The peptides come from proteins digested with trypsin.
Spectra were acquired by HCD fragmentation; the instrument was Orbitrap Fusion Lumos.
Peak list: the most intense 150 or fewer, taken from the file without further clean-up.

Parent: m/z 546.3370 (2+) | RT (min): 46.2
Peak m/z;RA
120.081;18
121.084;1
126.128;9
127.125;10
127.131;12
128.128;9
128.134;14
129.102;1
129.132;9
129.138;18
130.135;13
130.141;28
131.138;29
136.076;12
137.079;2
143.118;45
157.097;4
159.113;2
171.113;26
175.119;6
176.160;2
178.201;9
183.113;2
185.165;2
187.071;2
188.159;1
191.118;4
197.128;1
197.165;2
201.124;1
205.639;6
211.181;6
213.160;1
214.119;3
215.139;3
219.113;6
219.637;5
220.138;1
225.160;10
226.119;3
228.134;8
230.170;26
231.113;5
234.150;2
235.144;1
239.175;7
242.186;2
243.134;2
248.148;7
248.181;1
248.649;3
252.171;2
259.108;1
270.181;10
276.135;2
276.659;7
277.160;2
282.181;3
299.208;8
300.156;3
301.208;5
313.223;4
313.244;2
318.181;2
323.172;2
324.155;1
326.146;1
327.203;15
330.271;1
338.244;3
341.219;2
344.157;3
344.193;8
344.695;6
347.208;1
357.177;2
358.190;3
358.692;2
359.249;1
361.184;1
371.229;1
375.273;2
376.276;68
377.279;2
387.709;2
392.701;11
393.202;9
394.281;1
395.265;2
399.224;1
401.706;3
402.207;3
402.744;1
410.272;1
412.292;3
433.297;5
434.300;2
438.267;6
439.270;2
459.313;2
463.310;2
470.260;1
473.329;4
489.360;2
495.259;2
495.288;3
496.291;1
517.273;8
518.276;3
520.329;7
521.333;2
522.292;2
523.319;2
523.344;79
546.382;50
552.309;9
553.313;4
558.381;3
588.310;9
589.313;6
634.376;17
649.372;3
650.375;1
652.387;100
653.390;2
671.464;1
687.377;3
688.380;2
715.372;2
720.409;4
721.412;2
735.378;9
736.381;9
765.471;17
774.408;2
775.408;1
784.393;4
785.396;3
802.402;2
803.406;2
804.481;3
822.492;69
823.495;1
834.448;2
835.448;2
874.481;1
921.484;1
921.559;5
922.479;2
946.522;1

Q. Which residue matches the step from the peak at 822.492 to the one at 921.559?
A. A gap of 99.067 fits valine (V), residue mass 99.068.

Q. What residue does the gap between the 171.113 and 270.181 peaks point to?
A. gap=99.068; residue=valine (V); residue mass=99.068

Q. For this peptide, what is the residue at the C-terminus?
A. K, that is, lysine.

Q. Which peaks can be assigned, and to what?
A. [(652.387, "y3"), (523.344, "y2"), (822.492, "y5"), (376.276, "y1"), (143.118, "a2"), (131.138, "reporter ion"), (130.141, "reporter ion"), (171.113, "b2"), (230.170, "whole tag"), (120.081, "immonium F"), (129.138, "reporter ion"), (634.376, "y3-H2O"), (765.471, "y4"), (327.203, "b4"), (128.134, "reporter ion"), (130.135, "reporter ion"), (127.131, "reporter ion"), (270.181, "b3"), (127.125, "reporter ion"), (126.128, "reporter ion"), (128.128, "reporter ion"), (129.132, "reporter ion"), (299.208, "a4"), (921.559, "y6"), (157.097, "int VG"), (300.156, "int GIE"), (804.481, "y5-H2O"), (215.139, "int IE-CO"), (377.279, "y1 isotope"), (252.171, "b3-H2O"), (243.134, "int IE"), (653.390, "y3 isotope"), (185.165, "int LV-CO"), (242.186, "a3"), (823.495, "y5 isotope"), (121.084, "immonium F isotope"), (129.102, "int VG-CO"), (399.224, "int VGIE"), (213.160, "int LV"), (402.744, "y5-H2O++"), (359.249, "y1-NH3")]

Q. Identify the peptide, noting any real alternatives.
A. GLVGIEFK(+229.16) (confident)

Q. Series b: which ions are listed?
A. b2, b3 and b4.

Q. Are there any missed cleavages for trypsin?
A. There are none.

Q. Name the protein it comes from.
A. Desmoplakin (Dsp, E9Q557), residues 2331 to 2338.

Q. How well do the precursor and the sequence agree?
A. Referenced to the computed m/z of 546.3367, the error is +0.5 ppm.